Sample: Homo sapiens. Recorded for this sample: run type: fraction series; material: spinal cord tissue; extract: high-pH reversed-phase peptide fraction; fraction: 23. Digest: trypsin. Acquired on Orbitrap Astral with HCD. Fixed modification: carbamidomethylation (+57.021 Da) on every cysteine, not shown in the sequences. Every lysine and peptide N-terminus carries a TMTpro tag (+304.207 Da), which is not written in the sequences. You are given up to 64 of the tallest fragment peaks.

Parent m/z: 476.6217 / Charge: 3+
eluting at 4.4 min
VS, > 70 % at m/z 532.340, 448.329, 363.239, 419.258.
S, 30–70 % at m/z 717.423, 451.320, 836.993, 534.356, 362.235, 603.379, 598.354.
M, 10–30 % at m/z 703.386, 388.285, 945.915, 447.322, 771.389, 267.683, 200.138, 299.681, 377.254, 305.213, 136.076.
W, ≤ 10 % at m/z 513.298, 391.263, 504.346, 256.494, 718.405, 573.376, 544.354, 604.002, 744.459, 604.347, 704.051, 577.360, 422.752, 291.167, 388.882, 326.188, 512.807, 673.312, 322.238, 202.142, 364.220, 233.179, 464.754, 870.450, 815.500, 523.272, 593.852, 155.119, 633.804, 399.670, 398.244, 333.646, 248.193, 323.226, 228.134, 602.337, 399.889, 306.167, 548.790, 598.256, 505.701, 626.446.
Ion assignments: 451.32 -> y1 | 598.35 -> y2 | 299.68 -> y2++ | 419.26 -> b1 | 532.34 -> b2 | 603.38 -> b3 | 717.42 -> b4 | 534.36 -> y2-CH4SO | 267.68 -> y2-CH4SO++ | 291.17 -> y2-NH3++ | 391.26 -> a1 | 504.35 -> a2 | 305.21 -> whole tag
Possible peptides:
#1 NIANIM(ox)K: 98%
Mods: oxidation on M6
Elemental formula: C50[13C]14H112N12[15N]4O17S
Monoisotopic mass: 1426.8463 Da
Mass error: -2.1 ppm
Backbone bonds with an ion: 6 of 6
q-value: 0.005
Species: Homo sapiens
Order not fixed by the main ion series: none